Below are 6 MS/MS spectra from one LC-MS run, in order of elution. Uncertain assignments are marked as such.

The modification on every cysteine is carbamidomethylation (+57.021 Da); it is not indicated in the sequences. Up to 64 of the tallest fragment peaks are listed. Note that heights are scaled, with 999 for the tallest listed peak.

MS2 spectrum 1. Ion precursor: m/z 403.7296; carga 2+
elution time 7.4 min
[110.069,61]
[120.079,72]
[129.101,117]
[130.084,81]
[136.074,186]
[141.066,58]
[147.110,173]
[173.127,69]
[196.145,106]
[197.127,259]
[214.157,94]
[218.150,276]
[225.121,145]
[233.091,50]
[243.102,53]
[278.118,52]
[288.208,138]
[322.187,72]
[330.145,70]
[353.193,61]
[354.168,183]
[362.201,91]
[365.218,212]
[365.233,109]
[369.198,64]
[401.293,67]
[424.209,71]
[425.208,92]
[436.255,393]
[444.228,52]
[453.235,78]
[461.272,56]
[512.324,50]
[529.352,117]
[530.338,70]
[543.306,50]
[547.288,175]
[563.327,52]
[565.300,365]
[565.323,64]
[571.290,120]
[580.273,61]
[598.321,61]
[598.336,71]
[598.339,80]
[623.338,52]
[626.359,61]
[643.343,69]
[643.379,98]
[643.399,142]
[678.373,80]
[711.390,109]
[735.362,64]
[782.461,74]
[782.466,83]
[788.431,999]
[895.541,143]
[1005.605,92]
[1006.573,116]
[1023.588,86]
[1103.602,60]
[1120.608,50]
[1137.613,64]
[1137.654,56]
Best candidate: QLEAFAK
Assignment confidence: 90%
Precursor error: +13.9 ppm
Matched intensity: 34%
Marked peaks: 120.079: Imm-F; 129.101: y1-H2O; 130.084: y1-NH3; 147.110: y1; 214.157: a2; 218.150: y2; 225.121: b2-NH3; 354.168: b3-NH3; 365.218: y3; 425.208: b4-NH3; 436.255: y4; 547.288: y5-H2O; 565.300: y5; 571.290: b5-H2O; 678.373: y6

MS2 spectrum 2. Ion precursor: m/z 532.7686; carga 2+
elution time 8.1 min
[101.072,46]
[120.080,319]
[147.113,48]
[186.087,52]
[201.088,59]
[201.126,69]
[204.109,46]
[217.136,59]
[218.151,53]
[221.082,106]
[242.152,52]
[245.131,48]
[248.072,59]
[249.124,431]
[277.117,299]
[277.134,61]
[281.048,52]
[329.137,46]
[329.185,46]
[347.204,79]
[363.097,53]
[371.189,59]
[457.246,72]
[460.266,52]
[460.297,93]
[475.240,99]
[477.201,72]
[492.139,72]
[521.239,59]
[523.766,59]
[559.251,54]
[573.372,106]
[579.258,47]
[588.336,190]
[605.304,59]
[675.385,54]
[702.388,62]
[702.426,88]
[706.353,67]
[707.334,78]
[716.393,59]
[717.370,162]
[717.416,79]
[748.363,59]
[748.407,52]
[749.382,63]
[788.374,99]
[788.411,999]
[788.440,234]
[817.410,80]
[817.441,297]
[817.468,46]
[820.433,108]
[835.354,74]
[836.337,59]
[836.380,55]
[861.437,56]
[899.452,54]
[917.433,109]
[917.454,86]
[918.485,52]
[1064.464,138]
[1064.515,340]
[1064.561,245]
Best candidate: FEAEIQEAK
Assignment confidence: 90%
Precursor error: +3.8 ppm
Matched intensity: 44%
Marked peaks: 101.072: Imm-Q; 120.080: Imm-F; 147.113: y1; 201.088: internal EA; 201.126: y2-NH3; 218.151: y2; 249.124: a2; 277.117: b2; 329.185: y3-H2O; 371.189: internal EIQ; 457.246: y4-H2O; 477.201: b4; 523.766: precursor-H2O++; 588.336: y5; 717.370: y6; 788.411: y7; 899.452: y8-H2O; 917.454: y8

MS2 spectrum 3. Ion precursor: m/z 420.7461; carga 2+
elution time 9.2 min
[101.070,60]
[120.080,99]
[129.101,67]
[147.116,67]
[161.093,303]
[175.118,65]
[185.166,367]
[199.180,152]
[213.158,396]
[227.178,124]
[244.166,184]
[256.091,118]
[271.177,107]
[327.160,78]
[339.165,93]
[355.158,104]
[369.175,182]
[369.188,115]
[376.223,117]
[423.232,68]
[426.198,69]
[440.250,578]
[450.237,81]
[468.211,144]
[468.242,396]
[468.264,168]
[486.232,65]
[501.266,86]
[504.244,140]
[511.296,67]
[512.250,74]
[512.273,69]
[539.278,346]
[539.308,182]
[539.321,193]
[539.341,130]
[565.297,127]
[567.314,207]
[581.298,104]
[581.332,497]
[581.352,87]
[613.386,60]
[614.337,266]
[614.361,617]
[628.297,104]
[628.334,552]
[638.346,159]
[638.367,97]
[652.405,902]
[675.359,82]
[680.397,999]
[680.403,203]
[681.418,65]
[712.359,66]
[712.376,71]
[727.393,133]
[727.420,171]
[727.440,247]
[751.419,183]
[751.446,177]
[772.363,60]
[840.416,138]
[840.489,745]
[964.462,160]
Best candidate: unassigned

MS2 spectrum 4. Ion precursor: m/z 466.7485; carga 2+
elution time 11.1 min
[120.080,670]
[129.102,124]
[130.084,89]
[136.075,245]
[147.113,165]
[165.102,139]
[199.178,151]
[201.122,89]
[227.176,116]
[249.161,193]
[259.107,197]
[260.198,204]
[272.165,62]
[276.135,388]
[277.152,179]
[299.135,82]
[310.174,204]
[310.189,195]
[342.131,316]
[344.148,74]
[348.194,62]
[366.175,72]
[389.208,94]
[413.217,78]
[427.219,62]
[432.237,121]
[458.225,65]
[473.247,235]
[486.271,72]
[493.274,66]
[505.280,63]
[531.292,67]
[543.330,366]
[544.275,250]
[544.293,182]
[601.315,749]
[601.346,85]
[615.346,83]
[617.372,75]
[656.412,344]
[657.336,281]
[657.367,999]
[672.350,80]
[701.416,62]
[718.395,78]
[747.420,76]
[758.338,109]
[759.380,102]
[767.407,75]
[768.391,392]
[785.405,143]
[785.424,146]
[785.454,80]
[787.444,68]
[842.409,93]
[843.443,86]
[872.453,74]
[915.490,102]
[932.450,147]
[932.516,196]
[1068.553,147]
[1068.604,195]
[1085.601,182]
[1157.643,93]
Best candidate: FQLAYYK
Assignment confidence: 98%
Precursor error: +2.2 ppm
Matched intensity: 38%
Marked peaks: 120.080: Imm-F; 129.102: y1-H2O; 130.084: y1-NH3; 136.075: Imm-Y; 147.113: y1; 259.107: b2-NH3; 276.135: b2; 310.174: y2; 348.194: internal LAY; 458.225: precursor-NH3++; 473.247: y3; 544.275: y4; 657.367: y5; 768.391: y6-NH3; 785.424: y6

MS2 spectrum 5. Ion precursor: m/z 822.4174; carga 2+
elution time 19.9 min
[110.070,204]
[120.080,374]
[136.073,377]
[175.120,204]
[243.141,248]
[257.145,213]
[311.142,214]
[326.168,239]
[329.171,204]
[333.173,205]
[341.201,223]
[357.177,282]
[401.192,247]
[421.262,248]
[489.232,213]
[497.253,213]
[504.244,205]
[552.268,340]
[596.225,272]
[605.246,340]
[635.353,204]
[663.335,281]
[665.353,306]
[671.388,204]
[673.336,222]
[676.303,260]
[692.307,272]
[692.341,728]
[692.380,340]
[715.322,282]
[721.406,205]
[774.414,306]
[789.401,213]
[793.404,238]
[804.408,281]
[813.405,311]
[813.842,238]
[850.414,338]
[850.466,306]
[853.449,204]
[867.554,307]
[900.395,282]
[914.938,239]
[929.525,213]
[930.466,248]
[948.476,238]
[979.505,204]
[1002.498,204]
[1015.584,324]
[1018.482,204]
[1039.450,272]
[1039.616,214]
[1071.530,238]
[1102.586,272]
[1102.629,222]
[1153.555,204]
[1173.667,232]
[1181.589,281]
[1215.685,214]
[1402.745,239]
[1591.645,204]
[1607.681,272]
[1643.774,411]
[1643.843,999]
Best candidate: SDPELSIILDDIEGK
Assignment confidence: 55%
Marked peaks: 333.173: y3; 676.303: y6; 721.406: y13++; 789.401: y7; 813.405: precursor-H2O++; 1015.584: y9; 1102.586: y10; 1215.685: y11; 1643.843: precursor

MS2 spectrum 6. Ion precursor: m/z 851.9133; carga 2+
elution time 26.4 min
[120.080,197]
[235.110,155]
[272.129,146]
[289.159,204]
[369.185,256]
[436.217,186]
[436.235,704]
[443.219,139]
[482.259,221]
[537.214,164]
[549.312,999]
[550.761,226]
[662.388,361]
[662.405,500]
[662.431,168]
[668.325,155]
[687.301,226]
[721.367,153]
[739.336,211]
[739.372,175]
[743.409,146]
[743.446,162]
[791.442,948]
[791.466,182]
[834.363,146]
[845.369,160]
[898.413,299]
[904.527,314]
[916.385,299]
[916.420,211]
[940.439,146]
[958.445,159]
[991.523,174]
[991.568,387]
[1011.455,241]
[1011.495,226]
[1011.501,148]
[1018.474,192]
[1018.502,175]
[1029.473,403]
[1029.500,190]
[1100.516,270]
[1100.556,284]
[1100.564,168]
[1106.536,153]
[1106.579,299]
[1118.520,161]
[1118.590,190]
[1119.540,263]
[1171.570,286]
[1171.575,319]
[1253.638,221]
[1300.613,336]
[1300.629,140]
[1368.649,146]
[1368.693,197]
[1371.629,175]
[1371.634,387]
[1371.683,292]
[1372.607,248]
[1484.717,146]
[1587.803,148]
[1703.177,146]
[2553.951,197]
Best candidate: none found

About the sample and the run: Source organism: Strongyloides stercoralis. The study characterises the proteome of Strongyloides stercoralis infective third-stage larvae (iL3) cultured from the stool of an infected person. Identified proteins were annotated by GO and InterPro terms and screened for low homology and predicted B-cell epitopes to propose serodiagnostic candidates. There is no comparison between conditions. Sample details: material: infective third-stage larvae (iL3); time: 3 days agar plate culture; extract: RapiGest SF in TEAB lysate, tryptic digest. The digesting enzyme was trypsin. Instrument: TripleTOF 5600.